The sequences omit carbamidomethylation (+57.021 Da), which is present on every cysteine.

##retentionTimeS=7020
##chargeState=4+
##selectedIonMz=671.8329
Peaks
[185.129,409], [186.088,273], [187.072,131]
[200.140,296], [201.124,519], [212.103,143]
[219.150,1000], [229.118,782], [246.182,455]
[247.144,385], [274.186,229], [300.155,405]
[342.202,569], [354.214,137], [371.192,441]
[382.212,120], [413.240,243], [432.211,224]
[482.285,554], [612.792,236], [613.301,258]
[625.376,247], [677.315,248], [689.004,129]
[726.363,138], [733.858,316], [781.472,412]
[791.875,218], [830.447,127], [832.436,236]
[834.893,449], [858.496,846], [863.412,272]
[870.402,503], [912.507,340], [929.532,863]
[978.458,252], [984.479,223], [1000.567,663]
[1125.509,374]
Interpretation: FVFGIGPGGLASDLEVFDHEDHAVR
Probability: 99%
PTMs: none
Formula: C122H178N32O37
Error: -0.2 ppm
Backbone bonds with an ion: 12 of 24
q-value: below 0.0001
Measured neutral mass: 2683.302 Da
Ion assignments:
274.19	y2
482.29	y4
726.36	y6
863.41	y7
432.21	y7^2
1125.51	y9
612.79	y10^2
677.32	y11^2
733.86	y12^2
834.89	y14^2
870.40	y15^2
247.14	b2
832.44	b9
219.15	a2
212.10	internal-GPG
342.20	internal-LEV

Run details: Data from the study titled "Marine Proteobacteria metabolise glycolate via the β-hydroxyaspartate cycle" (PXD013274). The specimen is from Paracoccus denitrificans PD1222. The sample: strain: PD1222; material: cells; time: mid-exponential phase; extract: SDS lysate, tryptic peptides (SP3). The digesting enzyme was trypsin. Acquisition was done on Q Exactive.